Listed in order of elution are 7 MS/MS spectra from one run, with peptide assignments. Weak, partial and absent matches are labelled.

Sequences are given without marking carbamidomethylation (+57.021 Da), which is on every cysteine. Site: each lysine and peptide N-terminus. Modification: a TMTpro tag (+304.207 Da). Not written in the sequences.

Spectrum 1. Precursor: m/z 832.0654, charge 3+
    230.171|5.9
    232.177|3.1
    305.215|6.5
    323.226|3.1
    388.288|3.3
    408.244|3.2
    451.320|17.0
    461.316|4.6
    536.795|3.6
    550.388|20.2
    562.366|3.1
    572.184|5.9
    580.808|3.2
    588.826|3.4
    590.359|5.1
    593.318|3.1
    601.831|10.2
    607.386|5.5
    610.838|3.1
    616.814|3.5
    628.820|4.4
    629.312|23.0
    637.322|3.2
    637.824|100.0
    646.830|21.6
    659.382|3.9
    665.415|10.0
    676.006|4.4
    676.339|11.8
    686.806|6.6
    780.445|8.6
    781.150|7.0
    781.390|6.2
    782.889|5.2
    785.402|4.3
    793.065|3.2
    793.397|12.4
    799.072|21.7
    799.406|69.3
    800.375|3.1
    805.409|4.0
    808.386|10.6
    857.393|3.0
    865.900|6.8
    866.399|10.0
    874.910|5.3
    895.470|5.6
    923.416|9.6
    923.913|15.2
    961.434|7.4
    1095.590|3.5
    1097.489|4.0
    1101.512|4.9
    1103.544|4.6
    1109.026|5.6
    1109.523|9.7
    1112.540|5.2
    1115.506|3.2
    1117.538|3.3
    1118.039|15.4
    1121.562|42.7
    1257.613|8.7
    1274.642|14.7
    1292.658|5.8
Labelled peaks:
m/z 451.320: y1
m/z 550.388: y2
m/z 665.415: y3
m/z 780.445: y4
m/z 895.470: y5
m/z 1121.562: y7
m/z 461.316: b1
m/z 590.359: b2
m/z 686.806: b8^2
m/z 659.382: b3-H3PO4
m/z 408.244: b4-H3PO4^2
m/z 536.795: b6-H3PO4^2
m/z 1274.642: b8-H3PO4
m/z 637.824: b8-H3PO4^2
m/z 808.386: b11-H3PO4^2
m/z 865.900: b12-H3PO4^2
m/z 923.416: b13-H3PO4^2
m/z 562.366: a2
m/z 799.072: precursor-H3PO4^3
m/z 572.184: internal PEDDD
m/z 305.215: tag ion
m/z 799.406: precursor-H3PO4^3 13C
m/z 866.399: b12-H3PO4^2 13C
m/z 923.913: b13-H3PO4^2 13C
Sequences that fit:
1) RES(+79.97)RQESDPEDDDVK selected as M+1 (confidence 98%)
Intensity explained: 62%
Measured neutral mass: 2493.174 Da (M+1 peak)

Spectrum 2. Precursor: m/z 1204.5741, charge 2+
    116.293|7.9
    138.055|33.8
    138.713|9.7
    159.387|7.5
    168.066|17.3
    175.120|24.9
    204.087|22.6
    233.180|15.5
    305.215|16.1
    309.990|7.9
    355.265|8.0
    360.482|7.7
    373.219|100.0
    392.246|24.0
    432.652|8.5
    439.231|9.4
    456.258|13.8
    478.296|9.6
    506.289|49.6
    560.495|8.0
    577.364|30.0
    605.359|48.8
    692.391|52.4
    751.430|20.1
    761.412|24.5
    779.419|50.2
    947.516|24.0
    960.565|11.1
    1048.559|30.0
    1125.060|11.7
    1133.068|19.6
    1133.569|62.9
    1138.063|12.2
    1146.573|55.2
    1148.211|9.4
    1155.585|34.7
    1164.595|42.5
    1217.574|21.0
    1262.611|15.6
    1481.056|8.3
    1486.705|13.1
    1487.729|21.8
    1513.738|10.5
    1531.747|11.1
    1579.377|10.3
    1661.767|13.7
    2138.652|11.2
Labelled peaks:
m/z 175.120: y1
m/z 373.219: y3
m/z 392.246: b1
m/z 506.289: b2
m/z 605.359: b3
m/z 692.391: b4
m/z 779.419: b5
m/z 947.516: b7
m/z 1048.559: b8
m/z 456.258: y4-H3PO4
m/z 761.412: b5-H2O
m/z 478.296: a2
m/z 577.364: a3
m/z 751.430: a5
m/z 305.215: tag ion
Sequences that fit:
1) SNVSSPATPTASSSSSTT(+79.97)PTR selected as M+1 (confidence 85%)
2) another sequence or form (confidence 15%)
Intensity explained: 48%
Measured neutral mass: 2407.134 Da (M+1 peak)

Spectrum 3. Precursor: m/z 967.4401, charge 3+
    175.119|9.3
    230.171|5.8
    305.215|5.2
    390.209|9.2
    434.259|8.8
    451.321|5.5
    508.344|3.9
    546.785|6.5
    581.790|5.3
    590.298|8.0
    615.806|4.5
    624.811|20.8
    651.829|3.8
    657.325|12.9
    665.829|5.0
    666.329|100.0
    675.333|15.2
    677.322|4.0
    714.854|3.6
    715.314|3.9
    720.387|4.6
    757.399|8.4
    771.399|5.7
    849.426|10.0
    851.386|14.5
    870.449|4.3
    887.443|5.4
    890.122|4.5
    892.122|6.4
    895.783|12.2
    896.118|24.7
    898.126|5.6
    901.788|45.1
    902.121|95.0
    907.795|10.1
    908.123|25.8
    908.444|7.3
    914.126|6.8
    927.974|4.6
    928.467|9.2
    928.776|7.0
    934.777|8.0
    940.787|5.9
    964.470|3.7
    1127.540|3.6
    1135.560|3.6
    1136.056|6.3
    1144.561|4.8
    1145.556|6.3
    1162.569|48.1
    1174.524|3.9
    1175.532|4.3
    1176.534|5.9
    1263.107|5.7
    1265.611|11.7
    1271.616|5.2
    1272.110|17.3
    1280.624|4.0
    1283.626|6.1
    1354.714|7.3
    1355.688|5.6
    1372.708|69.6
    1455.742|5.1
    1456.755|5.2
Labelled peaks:
m/z 175.119: y1
m/z 390.209: y3
m/z 677.322: y6
m/z 851.386: y8
m/z 964.470: y9
m/z 1162.569: y11
m/z 581.790: y11^2
m/z 1372.708: y13
m/z 434.259: b1
m/z 720.387: b4
m/z 849.426: b5
m/z 546.785: b7^2
m/z 1144.561: y11-H2O
m/z 1145.556: y11-NH3
m/z 1355.688: y13-NH3
m/z 1455.742: y14-H3PO4
m/z 624.811: b9-H3PO4^2
m/z 715.314: b10-H3PO4^2
m/z 305.215: tag ion
m/z 1456.755: y14-H3PO4 13C
Sequences that fit:
1) EQGTESRSS(+79.97)T(+79.97)PLPTISSSAENTR selected as M+1 (confidence 45%)
2) EQGTESRS(+79.97)ST(+79.97)PLPTISSSAENTR selected as M+1 (confidence 45%)
3) EQGTES(+79.97)RSST(+79.97)PLPTISSSAENTR selected as M+1 (confidence 10%)
Measured neutral mass: 2899.298 Da (M+1 peak)

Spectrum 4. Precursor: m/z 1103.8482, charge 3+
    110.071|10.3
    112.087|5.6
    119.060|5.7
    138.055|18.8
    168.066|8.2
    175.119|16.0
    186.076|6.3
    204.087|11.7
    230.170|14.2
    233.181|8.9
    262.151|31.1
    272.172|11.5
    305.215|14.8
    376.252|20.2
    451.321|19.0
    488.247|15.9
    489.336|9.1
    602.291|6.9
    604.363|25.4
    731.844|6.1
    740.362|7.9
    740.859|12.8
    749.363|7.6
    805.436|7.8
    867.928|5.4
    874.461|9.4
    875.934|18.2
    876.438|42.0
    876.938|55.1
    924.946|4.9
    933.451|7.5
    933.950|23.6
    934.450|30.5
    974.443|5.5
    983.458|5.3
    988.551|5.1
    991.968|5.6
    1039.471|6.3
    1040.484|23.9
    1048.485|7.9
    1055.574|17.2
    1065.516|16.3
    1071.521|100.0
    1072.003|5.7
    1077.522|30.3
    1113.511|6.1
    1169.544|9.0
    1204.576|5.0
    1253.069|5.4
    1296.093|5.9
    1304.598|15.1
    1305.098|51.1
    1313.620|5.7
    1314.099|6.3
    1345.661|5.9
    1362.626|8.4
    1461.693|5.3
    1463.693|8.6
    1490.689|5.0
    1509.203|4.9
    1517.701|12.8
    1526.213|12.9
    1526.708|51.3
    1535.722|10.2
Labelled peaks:
m/z 175.119: y1
m/z 262.151: y2
m/z 488.247: y4
m/z 602.291: y5
m/z 749.363: y6
m/z 1040.484: y9
m/z 1169.544: y10
m/z 740.362: y13^2
m/z 875.934: y16^2
m/z 933.451: y17^2
m/z 376.252: b1
m/z 489.336: b2
m/z 604.363: b3
m/z 805.436: b5
m/z 1461.693: y13-H2O
m/z 731.844: y13-NH3^2
m/z 924.946: y17-NH3^2
m/z 1039.471: y19-NH3^2
m/z 874.461: b6-H3PO4
m/z 1345.661: b10-H3PO4
m/z 110.071: immonium H
m/z 112.087: immonium R-NH3
m/z 305.215: tag ion
m/z 740.859: y13^2 13C
m/z 876.438: y16^2 13C
m/z 876.938: y16^2 13C2
m/z 933.950: y17^2 13C
m/z 934.450: y17^2 13C2
Sequences that fit:
1) ALDSNS(+79.97)LENDDLSAPGREPGHFNPESR selected as M+1 (confidence 85%)
2) ALDS(+79.97)NSLENDDLSAPGREPGHFNPESR selected as M+1 (confidence 10%)
Intensity explained: 46%
Measured neutral mass: 3308.523 Da (M+1 peak)

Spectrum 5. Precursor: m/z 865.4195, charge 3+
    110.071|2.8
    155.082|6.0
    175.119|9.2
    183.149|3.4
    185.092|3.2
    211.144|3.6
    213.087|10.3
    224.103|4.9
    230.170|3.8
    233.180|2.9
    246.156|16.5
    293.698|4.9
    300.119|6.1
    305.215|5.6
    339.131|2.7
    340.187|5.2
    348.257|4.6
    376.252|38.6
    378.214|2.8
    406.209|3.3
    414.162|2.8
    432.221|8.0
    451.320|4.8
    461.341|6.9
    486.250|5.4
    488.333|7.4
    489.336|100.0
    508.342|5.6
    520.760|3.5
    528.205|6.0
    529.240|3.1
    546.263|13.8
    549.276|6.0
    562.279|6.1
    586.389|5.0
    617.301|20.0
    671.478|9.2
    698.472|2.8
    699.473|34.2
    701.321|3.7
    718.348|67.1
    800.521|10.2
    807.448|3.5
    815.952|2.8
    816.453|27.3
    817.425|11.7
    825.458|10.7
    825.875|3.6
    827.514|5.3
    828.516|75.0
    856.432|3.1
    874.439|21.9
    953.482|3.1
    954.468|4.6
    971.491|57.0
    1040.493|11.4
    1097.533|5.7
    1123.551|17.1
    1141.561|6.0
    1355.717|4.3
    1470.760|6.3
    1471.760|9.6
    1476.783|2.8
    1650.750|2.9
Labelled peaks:
m/z 175.119: y1
m/z 246.156: y2
m/z 432.221: y4
m/z 546.263: y5
m/z 617.301: y6
m/z 718.348: y7
m/z 817.425: y8
m/z 874.439: y9
m/z 971.491: y10
m/z 486.250: y10^2
m/z 376.252: b1
m/z 489.336: b2
m/z 586.389: b3
m/z 699.473: b4
m/z 828.516: b5
m/z 1355.717: b11
m/z 529.240: y5-NH3
m/z 701.321: y7-NH3
m/z 856.432: y9-H2O
m/z 953.482: y10-H2O
m/z 954.468: y10-NH3
m/z 520.760: y11-H3PO4^2
m/z 1141.561: y12-H3PO4
m/z 348.257: a1
m/z 461.341: a2
m/z 671.478: a4
m/z 800.521: a5
m/z 155.082: internal PG
m/z 183.149: internal LP-CO
m/z 185.092: internal PD-CO
m/z 211.144: internal LP
m/z 213.087: internal PD
m/z 300.119: internal PDS
m/z 340.187: internal PLE
m/z 414.162: internal PDSGG
m/z 528.205: internal PDSGGN
m/z 305.215: tag ion
Sequences that fit:
1) ALPLEPDSGGNTS(+79.97)PGVTANGEAR (confidence 98%)
Intensity explained: 78%
Measured neutral mass: 2593.237 Da

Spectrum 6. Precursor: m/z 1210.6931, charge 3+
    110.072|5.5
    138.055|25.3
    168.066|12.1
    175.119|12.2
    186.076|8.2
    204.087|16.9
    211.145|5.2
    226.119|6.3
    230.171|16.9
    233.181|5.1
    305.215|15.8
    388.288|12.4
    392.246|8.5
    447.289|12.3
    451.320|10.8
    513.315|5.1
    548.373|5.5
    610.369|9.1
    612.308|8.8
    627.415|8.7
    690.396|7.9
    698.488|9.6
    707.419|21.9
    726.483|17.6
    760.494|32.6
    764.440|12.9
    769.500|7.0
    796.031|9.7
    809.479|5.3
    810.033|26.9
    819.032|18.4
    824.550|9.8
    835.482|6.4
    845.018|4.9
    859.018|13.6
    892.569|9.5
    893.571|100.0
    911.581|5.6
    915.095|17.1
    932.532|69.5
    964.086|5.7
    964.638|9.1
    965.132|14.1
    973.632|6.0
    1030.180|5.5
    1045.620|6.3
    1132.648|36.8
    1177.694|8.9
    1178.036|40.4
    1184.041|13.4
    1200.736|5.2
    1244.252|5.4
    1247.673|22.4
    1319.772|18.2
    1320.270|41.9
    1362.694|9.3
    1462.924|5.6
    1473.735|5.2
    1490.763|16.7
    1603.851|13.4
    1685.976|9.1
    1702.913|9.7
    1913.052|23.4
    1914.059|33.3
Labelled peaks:
m/z 175.119: y1
m/z 513.315: y4
m/z 610.369: y5
m/z 707.419: y6
m/z 764.440: y7
m/z 835.482: y8
m/z 932.532: y9
m/z 1045.620: y10
m/z 1132.648: y11
m/z 1247.673: y12
m/z 1362.694: y13
m/z 1490.763: y14
m/z 1603.851: y15
m/z 1702.913: y16
m/z 1913.052: y18
m/z 1319.772: y22^2
m/z 392.246: b1
m/z 824.550: b2
m/z 809.479: b6^2
m/z 859.018: b7^2
m/z 964.086: b9^2
m/z 690.396: y6-NH3
m/z 1473.735: y14-NH3
m/z 893.571: b3-H3PO4
m/z 447.289: b3-H3PO4^2
m/z 760.494: b6-H3PO4^2
m/z 810.033: b7-H3PO4^2
m/z 915.095: b9-H3PO4^2
m/z 964.638: b10-H3PO4^2
m/z 1177.694: precursor-H3PO4^3
m/z 211.145: internal PI
m/z 226.119: internal PQ
m/z 627.415: internal PPK
m/z 726.483: internal PPKV
m/z 305.215: tag ion
m/z 965.132: b10-H3PO4^2 13C
m/z 1178.036: precursor-H3PO4^3 13C
m/z 1320.270: y22^2 13C
m/z 1914.059: y18 13C
Sequences that fit:
1) SKS(+79.97)PPKVPIVIQDDSLPAGPPPQIR selected as M+1 (confidence 99%)
Intensity explained: 75%
Measured neutral mass: 3629.057 Da (M+1 peak)

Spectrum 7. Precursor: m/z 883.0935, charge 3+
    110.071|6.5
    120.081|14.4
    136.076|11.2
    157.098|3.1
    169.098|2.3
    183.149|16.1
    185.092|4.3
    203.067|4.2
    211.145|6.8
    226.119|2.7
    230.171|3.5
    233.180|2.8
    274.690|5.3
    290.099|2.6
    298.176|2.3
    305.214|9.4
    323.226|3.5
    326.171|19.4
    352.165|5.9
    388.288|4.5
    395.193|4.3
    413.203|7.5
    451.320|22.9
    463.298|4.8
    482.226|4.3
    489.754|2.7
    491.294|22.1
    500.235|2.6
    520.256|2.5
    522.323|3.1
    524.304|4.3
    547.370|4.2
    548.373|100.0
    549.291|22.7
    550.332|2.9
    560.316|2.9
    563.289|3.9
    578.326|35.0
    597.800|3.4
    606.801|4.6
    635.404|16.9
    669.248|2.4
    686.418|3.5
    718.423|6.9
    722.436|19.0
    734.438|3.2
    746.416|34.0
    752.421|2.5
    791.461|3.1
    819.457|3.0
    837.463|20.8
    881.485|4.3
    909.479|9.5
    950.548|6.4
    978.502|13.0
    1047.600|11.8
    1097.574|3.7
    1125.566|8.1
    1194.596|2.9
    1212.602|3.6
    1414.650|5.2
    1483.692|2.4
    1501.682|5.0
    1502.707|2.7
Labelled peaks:
m/z 451.320: y1
m/z 548.373: y2
m/z 274.690: y2^2
m/z 635.404: y3
m/z 722.436: y4
m/z 837.463: y5
m/z 950.548: y6
m/z 1047.600: y7
m/z 524.304: y7^2
m/z 491.294: b1
m/z 578.326: b2
m/z 746.416: b4
m/z 909.479: b5
m/z 819.457: y5-H2O
m/z 560.316: b2-H2O
m/z 978.502: b6-H3PO4
m/z 1125.566: b7-H3PO4
m/z 1212.602: b8-H3PO4
m/z 1414.650: b10-H3PO4
m/z 1501.682: b11-H3PO4
m/z 463.298: a1
m/z 550.332: a2
m/z 718.423: a4
m/z 881.485: a5
m/z 157.098: internal SP-CO
m/z 169.098: internal PA
m/z 183.149: internal PL-CO
m/z 185.092: internal SP
m/z 203.067: internal SD
m/z 211.145: internal PL
m/z 290.099: internal SSD
m/z 298.176: internal SPL
m/z 326.171: internal PLD
m/z 413.203: internal DSPL
m/z 500.235: internal PLDSS
m/z 120.081: immonium F
m/z 136.076: immonium Y
m/z 305.214: tag ion
Sequences that fit:
1) WSPAYS(+79.97)FSSDSPLDSSPK selected as M+1 (confidence 98%)
Intensity explained: 81%
Measured neutral mass: 2646.259 Da (M+1 peak)

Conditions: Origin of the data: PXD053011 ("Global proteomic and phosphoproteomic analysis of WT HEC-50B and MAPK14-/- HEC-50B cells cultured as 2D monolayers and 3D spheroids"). This sample is of Homo sapiens origin. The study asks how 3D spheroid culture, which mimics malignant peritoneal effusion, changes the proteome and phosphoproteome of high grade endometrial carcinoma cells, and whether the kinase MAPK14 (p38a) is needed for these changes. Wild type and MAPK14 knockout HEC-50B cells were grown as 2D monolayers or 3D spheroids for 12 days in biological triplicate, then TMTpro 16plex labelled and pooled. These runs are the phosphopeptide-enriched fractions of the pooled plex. CSK lysis, reduction/alkylation, LysC/trypsin digestion, TMTpro 16plex labelling, pooling, high pH reversed-phase fractionation, Fe-NTA phosphopeptide enrichment; nanoLC on Aurora C18, 100 min gradient, Orbitrap Exploris 480 turboTMTpro, HCD. Experimental condition: strain: HEC-50B; material: cells; time: 12 days culture; extract: phosphopeptides (Fe-NTA enrichment); mixed conditions: wild type and MAPK14 knockout, 2D monolayer and 3D spheroid; fraction: 3. Protease used: trypsin. Tandem mass spectra were obtained on Orbitrap Exploris 480 by means of HCD fragmentation.